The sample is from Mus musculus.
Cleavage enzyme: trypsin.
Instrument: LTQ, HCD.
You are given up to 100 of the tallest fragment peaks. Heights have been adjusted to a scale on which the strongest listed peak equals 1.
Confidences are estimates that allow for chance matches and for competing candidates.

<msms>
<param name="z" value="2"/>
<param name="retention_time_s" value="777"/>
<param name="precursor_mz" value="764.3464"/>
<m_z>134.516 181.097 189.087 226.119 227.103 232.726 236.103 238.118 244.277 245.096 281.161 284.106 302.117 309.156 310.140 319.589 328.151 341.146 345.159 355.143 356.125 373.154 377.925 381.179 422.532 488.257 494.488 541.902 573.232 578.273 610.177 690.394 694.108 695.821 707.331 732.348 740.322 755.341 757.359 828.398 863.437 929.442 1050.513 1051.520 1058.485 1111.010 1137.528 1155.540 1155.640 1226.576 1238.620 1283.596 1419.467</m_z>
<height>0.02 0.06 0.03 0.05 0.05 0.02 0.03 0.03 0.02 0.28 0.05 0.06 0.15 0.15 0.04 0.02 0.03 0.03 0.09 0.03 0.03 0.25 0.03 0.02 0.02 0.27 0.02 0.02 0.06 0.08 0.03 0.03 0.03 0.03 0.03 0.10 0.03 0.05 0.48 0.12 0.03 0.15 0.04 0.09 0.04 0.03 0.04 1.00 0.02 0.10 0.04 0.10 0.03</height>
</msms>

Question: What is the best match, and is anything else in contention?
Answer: {"M[Oxidation]PGAPETAPGDGAGAGR": "98%"}

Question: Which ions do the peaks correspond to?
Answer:
488.257,y6
757.359,y9 +PGD
828.398,y10 +A
929.442,y11 +T
1058.485,y12 +E
1155.540,y13 +P
578.273,y13++
1226.576,y14 +A
1283.596,y15 +G
245.096,b2 +M[Oxidation]P
302.117,b3 +G
373.154,b4 +A
1137.528,y13-H2O
181.097,b2-CH4SO
238.118,b3-CH4SO
284.106,b3-H2O
309.156,b4-CH4SO
355.143,b4-H2O
707.331,b8-CH4SO
345.159,a4
732.348,parent-CH4SO++
755.341,parent-H2O++
226.119,PGA internal
227.103,PE internal
310.140,PET-H2O internal
328.151,PET internal
341.146,APGD internal

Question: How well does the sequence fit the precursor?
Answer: theoretical_mz=764.3465; error=-0.1 ppm.

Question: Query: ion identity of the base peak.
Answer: The ion y13 gives the peak at m/z 1155.540; it corresponds to the last 13 residues (PETAPGDGAGAGR), charge 1+.

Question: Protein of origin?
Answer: Rho-associated protein kinase (Rock2, F8VPK5), residues 10 to 26.

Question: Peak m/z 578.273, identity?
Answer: Peak at m/z 578.273, assigned y13++: the last 13 residues (PETAPGDGAGAGR), charge 2+.